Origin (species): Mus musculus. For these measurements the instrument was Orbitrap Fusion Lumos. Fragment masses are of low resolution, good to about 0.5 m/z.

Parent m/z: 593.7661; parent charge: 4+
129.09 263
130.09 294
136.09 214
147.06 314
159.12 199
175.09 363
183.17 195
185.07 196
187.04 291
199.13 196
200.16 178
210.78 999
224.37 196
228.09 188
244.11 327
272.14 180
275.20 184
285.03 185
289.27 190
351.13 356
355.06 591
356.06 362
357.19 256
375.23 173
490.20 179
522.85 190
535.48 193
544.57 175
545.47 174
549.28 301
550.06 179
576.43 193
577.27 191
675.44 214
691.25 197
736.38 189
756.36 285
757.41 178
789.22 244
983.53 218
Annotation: b4-H3PO4 at 351.13, y2-H2O at 244.11, y1 at 147.06, y9²⁺ at 549.28, y1-NH3 at 130.09, y6 at 756.36, y1-H2O at 129.09, b7 at 789.22, y8 at 983.53, b7-H3PO4 at 691.25, b6-H3PO4²⁺ at 289.27, y4 at 490.20, y6 M+1 at 757.41, b10²⁺ at 544.57, y3 at 375.23
Candidates, best first:
* HSGS(+79.97)PENLGESTLNIHEDLDK 0.55
* HS(+79.97)GSPENLGESTLNIHEDLDK 0.35
Protein match: Nuclear receptor coactivator 7 (Ncoa7, Q6DFV7) | Precursor neutral mass: 2371.035 Da